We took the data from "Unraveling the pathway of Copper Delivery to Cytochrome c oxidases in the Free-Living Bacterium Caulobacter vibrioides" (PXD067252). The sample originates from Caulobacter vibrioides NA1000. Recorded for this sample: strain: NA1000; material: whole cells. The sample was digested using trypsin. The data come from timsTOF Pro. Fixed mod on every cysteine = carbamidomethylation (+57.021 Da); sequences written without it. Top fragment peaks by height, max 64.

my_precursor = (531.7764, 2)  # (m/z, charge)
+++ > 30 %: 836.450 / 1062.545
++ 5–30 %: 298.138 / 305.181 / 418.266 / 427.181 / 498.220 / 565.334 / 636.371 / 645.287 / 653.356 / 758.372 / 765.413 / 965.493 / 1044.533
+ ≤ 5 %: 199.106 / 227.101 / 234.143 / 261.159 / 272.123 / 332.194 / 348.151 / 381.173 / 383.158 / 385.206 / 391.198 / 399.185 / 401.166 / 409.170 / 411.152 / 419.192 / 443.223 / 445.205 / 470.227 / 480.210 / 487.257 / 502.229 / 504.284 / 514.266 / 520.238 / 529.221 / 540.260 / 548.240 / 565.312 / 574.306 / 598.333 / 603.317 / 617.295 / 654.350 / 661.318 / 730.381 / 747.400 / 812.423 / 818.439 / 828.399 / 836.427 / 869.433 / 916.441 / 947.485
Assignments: y2 234.143 | y3 305.181 | y4 418.266 | y5 565.334 | y6 636.371 | y7 765.413 | y8 836.450 | y9 965.493 | b2 227.101 | b3 298.138 | b4 427.181 | b5 498.220 | b6 645.287 | b7 758.372 | b9 916.441 | y7-H2O 747.400 | y8-H2O 818.439 | y9-H2O 947.485 | b4-H2O 409.170 | b5-H2O 480.210 | a2 199.106 | a4 399.185 | a5 470.227 | a6 617.295 | a7 730.381 | precursor 1062.545 | internal FL 261.159 | internal AEA 272.123 | internal AFL 332.194 | internal EAEA 401.166 | internal AEAF 419.192
Candidate: PEAEAFLASK 99%
Mods: none; Error: -1.0 ppm; Intensity explained: 83%; Bond coverage: 9 of 9; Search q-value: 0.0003; From protein: Histidinol-phosphate aminotransferase 1 (hisC1, Q9A671); Taxon: Caulobacter vibrioides; Measured neutral mass: 1061.538 Da; Residues whose order the peaks leave open: none